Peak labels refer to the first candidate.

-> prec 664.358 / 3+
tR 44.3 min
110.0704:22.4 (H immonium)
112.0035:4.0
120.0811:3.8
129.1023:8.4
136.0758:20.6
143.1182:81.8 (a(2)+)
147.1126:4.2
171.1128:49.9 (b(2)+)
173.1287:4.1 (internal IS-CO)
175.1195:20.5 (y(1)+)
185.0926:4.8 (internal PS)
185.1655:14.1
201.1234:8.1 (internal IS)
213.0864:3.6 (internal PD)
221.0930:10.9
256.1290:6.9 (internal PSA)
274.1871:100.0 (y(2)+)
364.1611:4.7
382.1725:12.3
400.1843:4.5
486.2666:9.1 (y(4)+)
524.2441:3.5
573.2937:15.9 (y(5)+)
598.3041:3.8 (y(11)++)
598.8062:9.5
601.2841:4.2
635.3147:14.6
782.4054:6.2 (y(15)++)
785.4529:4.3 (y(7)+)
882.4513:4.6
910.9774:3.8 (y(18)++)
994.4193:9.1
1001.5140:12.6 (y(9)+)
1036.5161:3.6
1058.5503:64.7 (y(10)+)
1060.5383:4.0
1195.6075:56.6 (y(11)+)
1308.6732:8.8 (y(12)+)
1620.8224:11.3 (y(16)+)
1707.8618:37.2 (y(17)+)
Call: AVISGPSALHGSELVSPDVR
How sure: very high
Modified residues: none
Molecular formula: C86H143N25O29
Calculated mass: 1990.0484 Da
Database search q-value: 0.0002
From protein: UDP-N-acetylglucosamine 1-carboxyvinyltransferase (murA, S5ZQ82)

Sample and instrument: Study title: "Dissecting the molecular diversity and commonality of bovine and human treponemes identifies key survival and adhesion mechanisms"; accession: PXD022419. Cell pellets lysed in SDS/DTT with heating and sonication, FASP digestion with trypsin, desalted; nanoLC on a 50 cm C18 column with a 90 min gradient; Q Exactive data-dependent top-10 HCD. Experimental condition: organism: Treponema pedis; material: cell pellet. The protein sample was treated with trypsin for digestion. The peptides were measured on Q Exactive.